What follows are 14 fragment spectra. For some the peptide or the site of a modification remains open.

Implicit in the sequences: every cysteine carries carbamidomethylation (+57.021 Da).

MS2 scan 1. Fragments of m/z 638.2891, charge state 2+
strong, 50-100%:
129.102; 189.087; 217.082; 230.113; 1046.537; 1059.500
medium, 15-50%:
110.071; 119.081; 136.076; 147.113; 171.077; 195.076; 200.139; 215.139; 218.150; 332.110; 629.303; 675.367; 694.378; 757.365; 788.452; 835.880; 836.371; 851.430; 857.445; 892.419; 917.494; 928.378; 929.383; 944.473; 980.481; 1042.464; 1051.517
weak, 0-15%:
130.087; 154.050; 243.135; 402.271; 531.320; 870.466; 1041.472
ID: SEDSYYEALAK
How sure: confident
Runners-up: nothing close
Mods: none | Theoretical neutral mass: 1274.5667 Da | Precursor error: -2.4 ppm | Intensity explained: 51% | Bond coverage: 8 of 10 | Source protein: SAP30-binding protein (SAP30BP, Q9UHR5) | Organism: Homo sapiens | Residues whose order the peaks leave open: S1-E2, A8-L9
Fragment matches: 129.102 y1-H2O | 189.087 a2 | 1059.500 y9 | 217.082 b2 | 694.378 y6 | 147.113 y1 | 200.139 y2-H2O | 857.445 y7 | 136.076 Y immonium | 944.473 y8 | 332.110 b3 | 218.150 y2 | 1042.464 y9-NH3 | 130.087 y1-NH3 | 531.320 y5 | 402.271 y4

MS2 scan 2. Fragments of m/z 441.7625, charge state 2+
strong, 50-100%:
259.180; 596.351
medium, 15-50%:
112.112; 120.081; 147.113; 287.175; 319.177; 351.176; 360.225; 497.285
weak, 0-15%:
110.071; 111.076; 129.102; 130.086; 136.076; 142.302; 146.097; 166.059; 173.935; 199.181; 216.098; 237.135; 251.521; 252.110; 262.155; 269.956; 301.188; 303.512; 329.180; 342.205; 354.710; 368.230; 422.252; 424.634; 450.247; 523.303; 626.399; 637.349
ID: (+26)-FLVHNVK
How sure: tentative
Runners-up: nothing close
Fragment matches: 259.180 a2 | 596.351 y5 | 497.285 y4 | 287.175 b2 | 147.113 y1 | 360.225 y3 | 120.081 F immonium | 319.177 b5^2 | 351.176 int(VHN) | 637.349 b5 | 368.230 b3-H2O | 146.097 a1 | 129.102 y1-H2O | 237.135 int(VH) | 130.086 y1-NH3 | 110.071 H immonium | 450.247 int(VHNV) | 252.110 int(HN) | 523.303 b4 | 262.155 b4^2

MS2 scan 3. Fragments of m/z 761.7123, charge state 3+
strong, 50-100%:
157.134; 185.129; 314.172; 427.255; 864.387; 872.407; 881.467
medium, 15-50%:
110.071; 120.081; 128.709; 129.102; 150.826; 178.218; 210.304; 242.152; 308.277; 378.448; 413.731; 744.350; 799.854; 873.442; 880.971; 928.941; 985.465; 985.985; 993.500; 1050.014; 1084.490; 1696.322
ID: AIELLQEFSDQHPEN(deam)AAEIK
How sure: tentative
Runners-up: AIELLQEFSDQ(deam)HPENAAEIK (doubtful); AIELLQ(deam)EFSDQHPENAAEIK (doubtful)
Fragment matches, assuming the first: 872.407 y15^2 | 185.129 b2 | 157.134 a2 | 314.172 b3 | 427.255 b4 | 1050.014 y18^2 | 129.102 y1-H2O | 928.941 y16^2 | 242.152 int(LQ) | 985.465 y17^2 | 799.854 y14-NH3^2 | 110.071 H immonium | 120.081 F immonium

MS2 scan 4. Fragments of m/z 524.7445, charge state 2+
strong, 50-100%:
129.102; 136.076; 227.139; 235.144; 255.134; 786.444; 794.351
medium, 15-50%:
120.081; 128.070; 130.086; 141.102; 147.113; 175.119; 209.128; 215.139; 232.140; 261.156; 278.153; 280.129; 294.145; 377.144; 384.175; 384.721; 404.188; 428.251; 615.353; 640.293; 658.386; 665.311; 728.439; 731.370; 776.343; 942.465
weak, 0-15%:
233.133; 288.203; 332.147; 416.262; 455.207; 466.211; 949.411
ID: (+26)-VEEAQGMMK
How sure: tentative
Runners-up: nothing close
Fragment matches: 227.139 a2 | 794.351 y7 | 255.134 b2 | 129.102 y1-H2O | 665.311 y6 | 147.113 y1 | 640.293 b6 | 278.153 y2 | 384.175 b3 | 776.343 y7-H2O | 130.086 y1-NH3 | 466.211 y4 | 455.207 b4

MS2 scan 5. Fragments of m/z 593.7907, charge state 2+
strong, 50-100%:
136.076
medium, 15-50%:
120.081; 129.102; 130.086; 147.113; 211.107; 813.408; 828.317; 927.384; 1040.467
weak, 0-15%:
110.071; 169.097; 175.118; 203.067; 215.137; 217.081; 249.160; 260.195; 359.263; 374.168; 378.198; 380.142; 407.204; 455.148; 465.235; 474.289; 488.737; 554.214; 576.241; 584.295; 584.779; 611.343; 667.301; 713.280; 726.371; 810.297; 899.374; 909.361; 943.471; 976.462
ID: LN(-nh3)YSDHDVIK
How sure: leaning
Runners-up: nothing close
Fragment matches: 136.076 Y immonium | 129.102 y1-H2O | 147.113 y1 | 813.408 y7 | 828.317 b7 | 927.384 b8 | 130.086 y1-NH3 | 1040.467 b9 | 211.107 b2 | 110.071 H immonium | 407.204 y7^2 | 611.343 y5 | 488.737 y8^2 | 726.371 y6 | 260.195 y2 | 374.168 b3 | 976.462 y8 | 474.289 y4 | 584.779 precursor-H2O^2 | 455.148 int(SDHD) | 359.263 y3 | 713.280 b6 | 203.067 int(SD) | 576.241 b5 | 909.361 b8-H2O | 810.297 b7-H2O

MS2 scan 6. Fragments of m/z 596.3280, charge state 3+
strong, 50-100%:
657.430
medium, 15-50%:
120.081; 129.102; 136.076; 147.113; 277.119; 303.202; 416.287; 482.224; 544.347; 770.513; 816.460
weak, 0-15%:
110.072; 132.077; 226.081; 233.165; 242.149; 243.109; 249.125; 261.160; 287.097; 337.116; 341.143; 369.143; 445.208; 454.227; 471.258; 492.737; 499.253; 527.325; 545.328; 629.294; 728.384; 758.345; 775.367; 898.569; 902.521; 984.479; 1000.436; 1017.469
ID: NN(deam)GVLFENQLLQIGVK
How sure: confident
Runners-up: nothing close
Mods: deamidation on N2 | Theoretical neutral mass: 1785.9625 Da | Precursor error: -0.2 ppm | Intensity explained: 77% | Bond coverage: 10 of 15 | Source protein: AP-2 complex subunit alpha-1 (AP2A1, O95782) | Organism: Homo sapiens | Residues whose order the peaks leave open: N1-G3, V4-L5, F6-E7, G14-V15
Fragment matches: 657.430 y6 | 770.513 y7 | 120.081 F immonium | 277.119 int(FE) | 482.224 b5-NH3 | 416.287 y4 | 544.347 y5 | 147.113 y1 | 303.202 y3 | 129.102 y1-H2O | 369.143 b4-NH3 | 775.367 b7 | 629.294 b6-NH3 | 527.325 y5-NH3 | 233.165 int(LF-CO) | 1000.436 b9-NH3 | 1017.469 b9 | 243.109 int(NQ) | 499.253 b5 | 898.569 y8 | 242.149 int(QL) | 261.160 int(LF) | 471.258 a5 | 758.345 b7-NH3 | 249.125 int(FE-CO) | 287.097 b3

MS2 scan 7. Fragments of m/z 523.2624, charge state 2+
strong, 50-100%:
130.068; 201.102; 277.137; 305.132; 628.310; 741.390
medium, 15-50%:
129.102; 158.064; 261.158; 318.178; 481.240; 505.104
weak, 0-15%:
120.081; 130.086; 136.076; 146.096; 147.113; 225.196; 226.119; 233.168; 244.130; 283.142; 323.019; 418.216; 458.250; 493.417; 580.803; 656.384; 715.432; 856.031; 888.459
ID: (+26)-MFIFYGNK
How sure: fairly confident
Runners-up: nothing close
Mods: an acetaldehyde adduct on the N-terminus | Theoretical neutral mass: 1044.5103 Da | Precursor error: -0.0 ppm | Intensity explained: 74% | Bond coverage: 7 of 7 | Source protein: AP-2 complex subunit alpha-2 (AP2A2, O94973) | Organism: Homo sapiens | Residues whose order the peaks leave open: none
Fragment matches: 130.068 a1 | 305.132 b2 | 277.137 a2 | 741.390 y6 | 628.310 y5 | 481.240 y4 | 129.102 y1-H2O | 318.178 y3 | 261.158 y2 | 158.064 b1 | 888.459 y7 | 418.216 b3 | 130.086 y1-NH3 | 147.113 y1 | 136.076 Y immonium | 244.130 y2-NH3 | 120.081 F immonium

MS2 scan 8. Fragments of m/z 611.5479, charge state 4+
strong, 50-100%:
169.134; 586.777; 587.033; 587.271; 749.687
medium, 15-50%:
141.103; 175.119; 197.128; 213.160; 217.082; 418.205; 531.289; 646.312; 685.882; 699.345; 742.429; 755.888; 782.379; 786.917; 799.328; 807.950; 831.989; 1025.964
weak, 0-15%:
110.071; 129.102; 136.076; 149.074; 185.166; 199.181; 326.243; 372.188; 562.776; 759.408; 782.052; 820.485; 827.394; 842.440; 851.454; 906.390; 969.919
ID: VPPVLQVLHCGDESMLDIGGER with a sodium ion in place of a proton (+21.982 Da) (unlocalised)
How sure: tentative
Runners-up: nothing close
Fragment matches: 749.687 y20^3 | 587.033 y21^4 iso1 | 586.777 y21^4 | 169.134 a2 | 197.128 b2 | 1025.964 y18^2 | 531.289 y5 | 175.119 y1 | 799.328 y14^2 | 418.205 y4 | 646.312 y6 | 110.071 H immonium | 782.052 y21^3 | 759.408 y7

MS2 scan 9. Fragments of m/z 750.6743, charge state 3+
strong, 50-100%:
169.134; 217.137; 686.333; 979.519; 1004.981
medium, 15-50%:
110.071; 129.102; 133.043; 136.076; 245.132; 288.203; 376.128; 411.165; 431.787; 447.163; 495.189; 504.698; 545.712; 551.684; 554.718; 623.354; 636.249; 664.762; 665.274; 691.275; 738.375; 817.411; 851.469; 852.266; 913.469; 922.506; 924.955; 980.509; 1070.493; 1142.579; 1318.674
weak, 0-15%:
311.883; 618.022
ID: AN(deam)HSSHQEDTYGALDFTLSR
How sure: leaning
Runners-up: ANHSSHQ(deam)EDTYGALDFTLSR (doubtful)
Fragment matches, assuming the first: 979.519 y9 | 738.375 y6 | 136.076 Y immonium | 623.354 y5 | 851.469 y7 | 554.718 b10^2 | 411.165 b4 | 664.762 b12^2 | 545.712 b10-H2O^2 | 1142.579 y10 | 922.506 y8 | 691.275 b13-H2O^2 | 495.189 b9-H2O^2 | 636.249 b11^2 | 110.071 H immonium

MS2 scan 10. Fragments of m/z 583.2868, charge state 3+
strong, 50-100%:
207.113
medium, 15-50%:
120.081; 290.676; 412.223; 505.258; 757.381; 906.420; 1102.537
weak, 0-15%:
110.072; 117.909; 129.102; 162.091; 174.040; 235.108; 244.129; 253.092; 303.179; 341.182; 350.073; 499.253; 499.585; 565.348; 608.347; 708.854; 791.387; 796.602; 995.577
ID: SFPDKAPVN(deam)GTEQTQK
How sure: fairly confident
Runners-up: nothing close
Mods: deamidation on N9 | Theoretical neutral mass: 1746.8424 Da | Precursor error: -2.2 ppm | Intensity explained: 73% | Bond coverage: 5 of 15 | Source protein: Tight junction protein 1 (TJP1, Q07157) | Organism: Homo sapiens | Residues whose order the peaks leave open: S1-F2, D4-A6, P7-V8, G10-K16
Fragment matches: 207.113 a2 | 1102.537 y10 | 412.223 int(PDKA) | 757.381 y14^2 | 906.420 y8 | 120.081 F immonium | 505.258 y14^3 | 791.387 y7 | 235.108 b2 | 341.182 int(PDK) | 129.102 y1-H2O | 244.129 y4-NH3^2 | 708.854 y13^2

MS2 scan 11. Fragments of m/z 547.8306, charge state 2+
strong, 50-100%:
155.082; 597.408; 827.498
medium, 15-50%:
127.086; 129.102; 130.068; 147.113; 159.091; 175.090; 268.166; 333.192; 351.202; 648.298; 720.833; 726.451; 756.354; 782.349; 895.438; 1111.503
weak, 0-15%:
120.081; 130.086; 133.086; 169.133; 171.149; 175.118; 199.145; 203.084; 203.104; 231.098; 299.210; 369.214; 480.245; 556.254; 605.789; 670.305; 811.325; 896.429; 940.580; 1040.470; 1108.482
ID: (+26)-AGLTEPVLIR
How sure: fairly confident
Runners-up: nothing close
Mods: an acetaldehyde adduct on the N-terminus | Theoretical neutral mass: 1093.6495 Da | Precursor error: -2.6 ppm | Intensity explained: 50% | Bond coverage: 5 of 9 | Source protein: ATP-dependent RNA helicase DDX54 (DDX54, Q8TDD1) | Organism: Homo sapiens | Residues whose order the peaks leave open: A1-G2, P6-I9
Fragment matches: 597.408 y5 | 155.082 b2 | 827.498 y7 | 726.451 y6 | 351.202 b4-H2O | 127.086 a2 | 268.166 b3 | 231.098 int(TE) | 940.580 y8 | 175.118 y1 | 299.210 y5^2 | 369.214 b4 | 203.104 int(TE-CO) | 480.245 b5-H2O

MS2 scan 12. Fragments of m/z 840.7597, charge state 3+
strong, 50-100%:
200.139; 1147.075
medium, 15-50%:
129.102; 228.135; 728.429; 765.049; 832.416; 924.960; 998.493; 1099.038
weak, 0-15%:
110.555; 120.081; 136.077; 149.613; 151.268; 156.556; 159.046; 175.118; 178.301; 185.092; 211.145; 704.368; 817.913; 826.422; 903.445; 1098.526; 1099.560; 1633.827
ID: NIPSIFNTPEPTTTQEPLVGSQK plus a sodium ion in place of a proton (+21.982 Da), site not determined
How sure: tentative
Runners-up: nothing close
Fragment matches: 200.139 a2 | 1147.075 y21^2 | 765.049 y21^3 | 728.429 y7 | 924.960 y17^2 | 998.493 y18^2 | 129.102 y1-H2O | 228.135 b2 | 1633.827 y15 | 211.145 int(IP) | 704.368 y13^2 | 185.092 int(PS) | 1098.526 y20^2 | 120.081 F immonium

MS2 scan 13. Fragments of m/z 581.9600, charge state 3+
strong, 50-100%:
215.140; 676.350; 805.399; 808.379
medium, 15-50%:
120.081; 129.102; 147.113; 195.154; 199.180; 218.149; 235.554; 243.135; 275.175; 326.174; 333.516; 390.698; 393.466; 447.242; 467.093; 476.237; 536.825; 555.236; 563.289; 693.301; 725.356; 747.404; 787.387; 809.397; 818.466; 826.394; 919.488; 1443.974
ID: KVDD(-h2o)DLGTIESLEEAK
How sure: doubtful
Runners-up: KVDDD(-h2o)LGTIESLEEAK (doubtful); KVD(-h2o)DDLGTIESLEEAK (doubtful)
Source protein: Myosin-10 (MYH10, P35580) | Organism: Homo sapiens
Fragment matches, assuming the first: 805.399 y7 | 215.140 int(TI) | 676.350 y6 | 808.379 y15^2 | 129.102 y1-H2O | 476.237 y4 | 826.394 b8 | 725.356 b7 | 218.149 y2 | 147.113 y1 | 787.387 y7-H2O | 243.135 int(IE) | 555.236 b5 | 326.174 b3-NH3

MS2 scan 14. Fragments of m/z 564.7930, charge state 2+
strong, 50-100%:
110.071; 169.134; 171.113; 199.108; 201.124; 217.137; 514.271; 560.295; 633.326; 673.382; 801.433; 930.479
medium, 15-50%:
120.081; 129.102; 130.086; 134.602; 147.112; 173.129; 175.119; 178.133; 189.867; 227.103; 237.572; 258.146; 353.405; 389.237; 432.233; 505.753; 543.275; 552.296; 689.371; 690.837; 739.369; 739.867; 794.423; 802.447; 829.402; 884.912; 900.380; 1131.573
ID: TPEQLQAWR
How sure: confident
Runners-up: nothing close
Mods: none | Theoretical neutral mass: 1127.5724 Da | Precursor error: -0.8 ppm | Intensity explained: 38% | Bond coverage: 7 of 8 | Source protein: Splicing factor 3B subunit 1 (SF3B1, O75533) | Organism: Homo sapiens | Residues whose order the peaks leave open: A7-W8
Fragment matches: 930.479 y7 | 514.271 y8^2 | 801.433 y6 | 560.295 y4 | 171.113 a2 | 673.382 y5 | 199.108 b2 | 175.119 y1 | 432.233 y3 | 543.275 y4-NH3 | 505.753 y8-NH3^2

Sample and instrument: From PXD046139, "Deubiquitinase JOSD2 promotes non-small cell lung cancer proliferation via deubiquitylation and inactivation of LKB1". Species of origin: Homo sapiens. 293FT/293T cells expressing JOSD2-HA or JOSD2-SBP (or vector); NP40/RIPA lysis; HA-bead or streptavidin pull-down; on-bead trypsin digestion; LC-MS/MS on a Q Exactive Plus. Experimental condition: material: cell lysate affinity pull-down. Enzymatic digestion was performed using trypsin. Instrument and fragmentation method: Q Exactive Plus, HCD.